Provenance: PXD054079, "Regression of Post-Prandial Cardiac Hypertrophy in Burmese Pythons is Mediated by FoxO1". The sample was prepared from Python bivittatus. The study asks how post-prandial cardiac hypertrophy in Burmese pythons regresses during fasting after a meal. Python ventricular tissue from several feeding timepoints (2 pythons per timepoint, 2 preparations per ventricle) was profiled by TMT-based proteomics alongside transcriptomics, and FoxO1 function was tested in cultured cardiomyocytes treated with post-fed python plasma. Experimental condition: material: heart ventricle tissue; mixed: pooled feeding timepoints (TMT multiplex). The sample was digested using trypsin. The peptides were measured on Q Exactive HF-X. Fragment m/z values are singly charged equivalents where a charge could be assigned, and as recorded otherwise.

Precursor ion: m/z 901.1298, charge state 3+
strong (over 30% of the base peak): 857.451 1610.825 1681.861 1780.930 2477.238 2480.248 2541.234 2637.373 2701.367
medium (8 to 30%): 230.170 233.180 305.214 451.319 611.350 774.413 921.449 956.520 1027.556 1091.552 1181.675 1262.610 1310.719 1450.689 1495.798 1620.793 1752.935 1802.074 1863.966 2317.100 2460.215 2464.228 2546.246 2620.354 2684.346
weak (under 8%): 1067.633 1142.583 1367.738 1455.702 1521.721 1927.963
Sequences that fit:
* (tmtpro)-SENK(tmtpro)NEGQDAVM(ox)YC(cam)K(tmtpro) (confidence 99%)
Mods: a TMTpro tag on the N-terminus, a TMTpro tag on K4, oxidation on M12, carbamidomethylation on C14 and a TMTpro tag on K15; Precursor error: +0.3 ppm; Share of listed intensity explained: 52%; Backbone bonds with an ion: 11 of 14; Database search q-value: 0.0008; Protein match: Neuroplastin (NPTN, A0A9F2WKB0); Protein's organism: Python bivittatus; Observed mass: 2700.368 Da
Peak assignments:
- 451.32: y1
- 611.35: y2
- 774.41: y3
- 921.45: y4
- 1091.55: y6
- 1067.63: b4
- 1181.68: b5
- 1310.72: b6
- 1367.74: b7
- 1495.80: b8
- 1610.83: b9
- 1681.86: b10
- 1780.93: b11
- 1927.96: b12
- 857.45: y4-CH4SO
- 956.52: y5-CH4SO
- 1027.56: y6-CH4SO
- 1142.58: y7-CH4SO
- 1863.97: b12-CH4SO
- 1752.94: a11
- 2701.37: precursor
- 305.21: cleaved tag